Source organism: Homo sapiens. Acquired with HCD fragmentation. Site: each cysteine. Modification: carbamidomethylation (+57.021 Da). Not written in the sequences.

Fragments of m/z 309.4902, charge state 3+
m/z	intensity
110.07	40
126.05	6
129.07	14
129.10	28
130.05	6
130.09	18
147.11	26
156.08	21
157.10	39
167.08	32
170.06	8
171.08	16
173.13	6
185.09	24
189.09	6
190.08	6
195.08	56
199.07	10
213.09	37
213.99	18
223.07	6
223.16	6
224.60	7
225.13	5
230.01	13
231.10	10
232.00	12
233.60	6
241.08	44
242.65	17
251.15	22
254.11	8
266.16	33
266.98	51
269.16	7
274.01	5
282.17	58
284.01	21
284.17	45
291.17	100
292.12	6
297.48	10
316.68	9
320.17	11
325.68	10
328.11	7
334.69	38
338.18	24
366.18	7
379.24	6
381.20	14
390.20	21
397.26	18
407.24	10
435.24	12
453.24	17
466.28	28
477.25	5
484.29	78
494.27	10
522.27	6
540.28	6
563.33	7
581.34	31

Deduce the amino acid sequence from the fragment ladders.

A precursor at m/z 309.4902 with charge 3+ means a neutral mass of 925.449 Da.

Beginning at water plus a proton (19.018), read the y ions from the C-terminus:
y1 147.11: +128.09 = K
y2 284.17: +137.06 = H
y3 397.26: +113.09 = L/I
y4 484.29: +87.03 = S
y5 581.34: +97.05 = P
Delta mass, final y ion to intact peptide (MH+): 345.12 = an unread stretch

What the steps support is <345.12>PSLHK; they leave the rest open. I and L are not distinguished.

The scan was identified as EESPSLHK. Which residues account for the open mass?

345.12: EES, 345.117 by calculation
Calculated mass 925.451 Da; observed 925.449 Da.

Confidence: confident
Marked peaks:
ion	m/z
y5++	291.17
y4+	484.29
y5-H2O++	282.17
y2+	284.17
b2-H2O+	241.08
immonium H	110.07
int(SP-CO)	157.10
y6++	334.69
y2-H2O+	266.16
int(SP-H2O)	167.08
y5+	581.34
y4-H2O+	466.28
y1-H2O+	129.10
y1+	147.11
int(SLH)	338.18
int(SP)	185.09
int(LH)	251.15
y7-H2O++	390.20
y3+	397.26
y1-NH3+	130.09
y4++	242.65
int(PSLH)	435.24
int(SLH-H2O)	320.17
a2+	231.10
y6-H2O++	325.68
b3-H2O+	328.11
y5-H2O+	563.33
y3-H2O+	379.24
int(LH-CO)	223.16